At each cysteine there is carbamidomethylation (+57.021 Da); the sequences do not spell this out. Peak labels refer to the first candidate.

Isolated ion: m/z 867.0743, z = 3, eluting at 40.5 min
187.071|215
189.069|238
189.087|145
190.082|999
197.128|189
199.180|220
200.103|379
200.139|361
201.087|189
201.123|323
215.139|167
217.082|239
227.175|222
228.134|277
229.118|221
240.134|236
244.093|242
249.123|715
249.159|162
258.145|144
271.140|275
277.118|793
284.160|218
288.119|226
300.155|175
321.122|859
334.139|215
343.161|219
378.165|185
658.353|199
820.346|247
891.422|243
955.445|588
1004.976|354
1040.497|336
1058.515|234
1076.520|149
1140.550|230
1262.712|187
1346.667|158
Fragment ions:
190.082,y2 +GN
321.122,y3 +M
277.118,b2 +FE
378.165,b3 +T
955.445,b17++
1004.976,b18++ +V
1040.497,b19++ +A
249.123,a2
187.071,int GE
189.069,int MG
200.103,int AQ
201.087,int AE
201.123,int EV-CO
229.118,int EV
240.134,int EK-H2O
244.093,int GEG
258.145,int EK
271.140,int AAQ
288.119,int ETG
300.155,int EGL
334.139,int DFA
Candidate sequences:
- FETGEGLEKKQEDFAAEVAAQMGN (0.90)
Elemental formula: C111H171N29O41S
Theoretical neutral mass: 2598.1908 Da
Mass error: +3.9 ppm
Bond coverage: 7 of 23
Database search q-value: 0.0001
Source protein: Elongation factor Ts (tsf, C7GBS4)
Species: Roseburia intestinalis
Neutral mass: 2598.201 Da
Residues the ladder does not order: F1-E2, G4-E17, A20-Q21, G23-N24

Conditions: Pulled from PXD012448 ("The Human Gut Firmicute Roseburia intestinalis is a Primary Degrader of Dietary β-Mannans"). The sample was taken from Roseburia intestinalis L1-82. Proteolytic enzyme: trypsin. Fragmentation: HCD; instrument: Q Exactive.